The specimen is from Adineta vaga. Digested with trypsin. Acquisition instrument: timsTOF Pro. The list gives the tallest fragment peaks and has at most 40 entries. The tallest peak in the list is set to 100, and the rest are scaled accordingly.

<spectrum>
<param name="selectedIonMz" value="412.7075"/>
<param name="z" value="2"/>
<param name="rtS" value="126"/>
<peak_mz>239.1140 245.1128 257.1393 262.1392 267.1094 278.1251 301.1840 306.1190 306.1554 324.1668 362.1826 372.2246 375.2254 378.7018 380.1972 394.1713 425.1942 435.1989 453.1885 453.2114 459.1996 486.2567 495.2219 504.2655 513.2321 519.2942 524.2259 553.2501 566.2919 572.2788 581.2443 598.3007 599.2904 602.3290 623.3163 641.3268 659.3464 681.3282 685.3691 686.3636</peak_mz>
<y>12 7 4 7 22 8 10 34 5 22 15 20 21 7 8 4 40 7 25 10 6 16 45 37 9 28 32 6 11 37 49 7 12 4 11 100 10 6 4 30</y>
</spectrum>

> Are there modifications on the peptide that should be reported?
Yes. What should be reported: cyclisation to pyroglutamate on the N-terminus.

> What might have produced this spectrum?
(pyro)-QGHFAGPK (very likely)

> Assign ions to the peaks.
278.1251,a3
301.1840,y3
306.1190,b3
372.2246,y4
425.1942,a4
453.1885,b4
519.2942,y5
524.2259,b5
553.2501,a6
581.2443,b6

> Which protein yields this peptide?
Spectrin beta chain (EDS130_LOCUS23648, A0A814U5V8, Adineta ricciae), residues 736 to 743 (shared; other genes: 2).

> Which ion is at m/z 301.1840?
At m/z 301.1840 the ion is y3, which denotes the last 3 residues (GPK), charge 1+.

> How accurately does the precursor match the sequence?
Taking 412.7061 as the calculated m/z, the error equals +3.3 ppm.

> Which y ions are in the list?
y3, y4 and y5.